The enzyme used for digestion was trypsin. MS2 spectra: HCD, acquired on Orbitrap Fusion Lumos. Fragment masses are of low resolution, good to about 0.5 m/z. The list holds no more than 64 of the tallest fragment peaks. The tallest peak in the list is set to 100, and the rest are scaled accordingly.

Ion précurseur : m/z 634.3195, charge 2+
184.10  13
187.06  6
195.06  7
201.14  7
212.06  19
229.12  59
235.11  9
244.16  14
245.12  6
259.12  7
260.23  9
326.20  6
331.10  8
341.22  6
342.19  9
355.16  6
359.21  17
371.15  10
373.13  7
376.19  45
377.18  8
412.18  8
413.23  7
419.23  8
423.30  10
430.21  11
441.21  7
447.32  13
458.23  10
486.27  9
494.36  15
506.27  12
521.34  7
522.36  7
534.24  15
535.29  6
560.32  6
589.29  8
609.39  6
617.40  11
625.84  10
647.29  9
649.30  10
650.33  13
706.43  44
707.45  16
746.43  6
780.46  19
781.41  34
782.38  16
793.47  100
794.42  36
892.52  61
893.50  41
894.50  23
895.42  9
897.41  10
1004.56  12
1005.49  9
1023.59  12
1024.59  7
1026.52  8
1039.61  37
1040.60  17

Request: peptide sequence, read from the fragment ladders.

At charge 2+, a precursor m/z of 634.3195 gives a neutral mass of 1266.624 Da.

The y-ion series, read from the C-terminus, with a start of 19.018 (water plus a proton):
y2 260.23: +241.21 = a mass that would fit K/Q + L/I
y3 423.30: +163.07 = Y
y4 494.36: +71.06 = A
y5 609.39: +115.03 = D
y6 706.43: +97.04 = P
y7 793.47: +87.04 = S
y8 892.52: +99.05 = V
y9 1039.61: +147.09 = F
What is left from the last y ion to MH+: 228.02 = a mass that would fit D + L/I, or E + V, or M + P, or N + N

b ions in order from the N-terminus, measured from a proton (1.007):
b2 229.12: +228.11 = a mass that would fit D + L/I, or E + V, or M + P, or N + N
b3 376.19: +147.07 = F

So far the sequence reads [228.11 Da]FVSPDAY[241.21 Da], with masses in place of the unread parts.

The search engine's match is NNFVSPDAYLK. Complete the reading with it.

NN weighs 228.086, for the gap of 228.11.
LK weighs 241.179, for the gap of 241.21.
Total: 1266.624 Da calculated, 1266.624 Da from the precursor.

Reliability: firm
Annotated peaks: [(201.14, "a2"), (212.06, "b2-17"), (229.12, "b2"), (260.23, "y2"), (359.21, "b3-17"), (376.19, "b3"), (377.18, "b3 isotope"), (423.30, "y3"), (447.32, "a4"), (458.23, "b4-17"), (494.36, "y4"), (609.39, "y5"), (706.43, "y6"), (707.45, "y6 isotope"), (746.43, "a7"), (793.47, "y7"), (794.42, "y7 isotope"), (892.52, "y8"), (893.50, "y8 isotope"), (1039.61, "y9"), (1040.60, "y9 isotope")]